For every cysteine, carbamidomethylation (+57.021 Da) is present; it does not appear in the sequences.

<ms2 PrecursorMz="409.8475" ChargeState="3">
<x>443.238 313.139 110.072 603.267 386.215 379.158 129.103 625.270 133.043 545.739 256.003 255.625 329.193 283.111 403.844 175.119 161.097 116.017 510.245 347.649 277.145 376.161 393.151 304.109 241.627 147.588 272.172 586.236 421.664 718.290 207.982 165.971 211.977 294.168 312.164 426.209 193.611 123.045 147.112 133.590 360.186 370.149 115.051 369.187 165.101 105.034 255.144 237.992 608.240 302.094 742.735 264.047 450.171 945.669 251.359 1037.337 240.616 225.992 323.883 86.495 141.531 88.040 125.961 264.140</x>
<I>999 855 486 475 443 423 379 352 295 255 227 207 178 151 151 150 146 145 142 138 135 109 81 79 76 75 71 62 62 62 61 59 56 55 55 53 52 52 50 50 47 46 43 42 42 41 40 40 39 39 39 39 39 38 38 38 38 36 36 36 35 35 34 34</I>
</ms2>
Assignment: HRSEDCGGGPR
Confidence: 0.99
PTMs: only the fixed ones; Precursor error: -0.3 ppm; Matched intensity: 68%; From protein: Transcription factor 20 (TCF20, Q9UGU0); Position in protein: 1790-1800; Taxon: Homo sapiens; Measured neutral mass: 1226.521 Da; Residues whose order the peaks leave open: S3-E4
Fragment assignments:
* 175.119 = y1
* 272.172 = y2
* 329.193 = y3
* 165.101 = y3++
* 386.215 = y4
* 193.611 = y4++
* 443.238 = y5
* 603.267 = y6
* 718.290 = y7
* 545.739 = y10++
* 294.168 = b2
* 147.588 = b2++
* 510.245 = b4
* 255.625 = b4++
* 625.270 = b5
* 313.139 = b5++
* 393.151 = b6++
* 421.664 = b7++
* 450.171 = b8++
* 255.144 = y2-NH3
* 312.164 = y3-NH3
* 369.187 = y4-NH3
* 426.209 = y5-NH3
* 586.236 = y6-NH3
* 277.145 = b2-NH3
* 608.240 = b5-NH3
* 403.844 = prec-H2O+++
* 115.051 = int GG
* 88.040 = immonium D
* 110.072 = immonium H
* 133.043 = immonium C(cam)

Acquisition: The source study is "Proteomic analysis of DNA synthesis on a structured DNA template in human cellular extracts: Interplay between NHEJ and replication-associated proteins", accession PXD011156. Organism(s): Homo sapiens. Data were collected on Q Exactive.